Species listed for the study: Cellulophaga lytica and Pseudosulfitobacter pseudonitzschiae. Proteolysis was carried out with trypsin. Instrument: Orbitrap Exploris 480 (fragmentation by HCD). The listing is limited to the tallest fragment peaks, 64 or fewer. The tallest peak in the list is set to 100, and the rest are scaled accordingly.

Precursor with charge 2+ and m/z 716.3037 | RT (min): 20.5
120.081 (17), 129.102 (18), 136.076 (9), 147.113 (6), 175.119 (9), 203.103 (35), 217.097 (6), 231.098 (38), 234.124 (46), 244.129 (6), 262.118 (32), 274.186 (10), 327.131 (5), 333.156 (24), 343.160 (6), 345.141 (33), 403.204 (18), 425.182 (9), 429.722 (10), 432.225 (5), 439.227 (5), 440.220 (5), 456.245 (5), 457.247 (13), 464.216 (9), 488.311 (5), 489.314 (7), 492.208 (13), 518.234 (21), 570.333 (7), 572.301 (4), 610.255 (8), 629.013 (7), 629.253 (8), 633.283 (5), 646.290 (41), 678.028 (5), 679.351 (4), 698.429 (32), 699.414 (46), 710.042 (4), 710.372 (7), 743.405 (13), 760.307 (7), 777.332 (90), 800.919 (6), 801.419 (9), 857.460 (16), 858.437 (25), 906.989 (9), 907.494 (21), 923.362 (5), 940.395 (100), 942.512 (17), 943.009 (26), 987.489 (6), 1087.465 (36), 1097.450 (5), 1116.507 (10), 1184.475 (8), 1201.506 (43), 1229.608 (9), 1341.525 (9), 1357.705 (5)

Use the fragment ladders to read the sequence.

The precursor at m/z 716.3037, charge 2+, has a neutral mass of 1430.593 Da.

Start at 19.018 (water plus a proton) and follow the y series from the C-terminus:
y1 175.119: +156.101 = R
y3 403.204: +228.085 = a gap, perhaps M + P, or N + N
y4 518.234: +115.030 = D
y5 646.290: +128.056 = Q
y6 777.332: +131.042 = M
y7 940.395: +163.063 = Y
y8 1087.465: +147.070 = F
y9 1201.506: +114.041 = N
From the last y ion to the whole peptide (MH+): 230.09 = a gap, perhaps E + T, or M + V

Here is the b series, read from the N-terminus and starting from a proton (1.007):
b2 231.098: +230.091 = a gap, perhaps E + T, or M + V
b3 345.141: +114.043 = N
b4 492.208: +147.067 = F

Putting the steps together: [230.091 Da]NFYMQD[228.085 Da]R. This is not a full sequence.

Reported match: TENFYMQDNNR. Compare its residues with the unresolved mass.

230.091: TE, 230.090 by calculation
228.085: NN, 228.086 by calculation
Calculated mass 1430.588 Da; observed 1430.593 Da.

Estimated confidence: 0.99
Fragment assignments:
* 175.12 = y1
* 403.20 = y3
* 518.23 = y4
* 646.29 = y5
* 777.33 = y6
* 940.40 = y7
* 1087.47 = y8
* 1201.51 = y9
* 231.10 = b2
* 345.14 = b3
* 492.21 = b4
* 760.31 = y6-NH3
* 923.36 = y7-NH3
* 1184.48 = y9-NH3
* 327.13 = b3-H2O
* 203.10 = a2
* 464.22 = a4
* 234.12 = internal-NF-CO
* 262.12 = internal-NF
* 425.18 = internal-NFY
* 120.08 = imm. F
* 136.08 = imm. Y